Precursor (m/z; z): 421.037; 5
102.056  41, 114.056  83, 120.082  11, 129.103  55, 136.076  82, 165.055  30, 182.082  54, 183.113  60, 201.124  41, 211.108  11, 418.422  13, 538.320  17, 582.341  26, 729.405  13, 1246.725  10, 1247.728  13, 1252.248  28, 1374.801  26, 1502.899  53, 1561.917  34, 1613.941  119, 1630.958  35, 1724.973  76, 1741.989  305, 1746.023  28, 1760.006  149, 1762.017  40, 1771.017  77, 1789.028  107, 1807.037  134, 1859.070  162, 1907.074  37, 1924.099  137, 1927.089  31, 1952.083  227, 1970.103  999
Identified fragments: y1 +Y (182.082); y10 (1374.801); y11 +K (1502.899); y12 +Q (1630.958); y13 +E (1760.006); y14 +V (1859.070); b1 +[+42.0106]-A (114.056); y12-17 (1613.941); y13-18 (1741.989); y15-18 (1970.103); imm. E (102.056); imm. F (120.082); imm. Y (136.076)
Interpretation: [+42.0106]-AEVEQKKKRTFRKFTY
Confidence in the match: secure, 99%
Also possible: -
Calculated mass: 2100.1480 Da
Explained intensity: 63%
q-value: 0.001
Protein: Small ribosomal subunit protein uS19 (Rps15, P62843)
Position in protein: 2-17
Order not shown by the fragments: K7-T15

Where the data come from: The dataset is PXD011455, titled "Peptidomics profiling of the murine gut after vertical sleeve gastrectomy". The biological material was derived from Mus musculus. Sample details: extract: 80% acetonitrile supernatant, HLB solid phase extraction, reduced and alkylated peptides. No protease was used to prepare these peptides. Mass spectrometer: Q Exactive.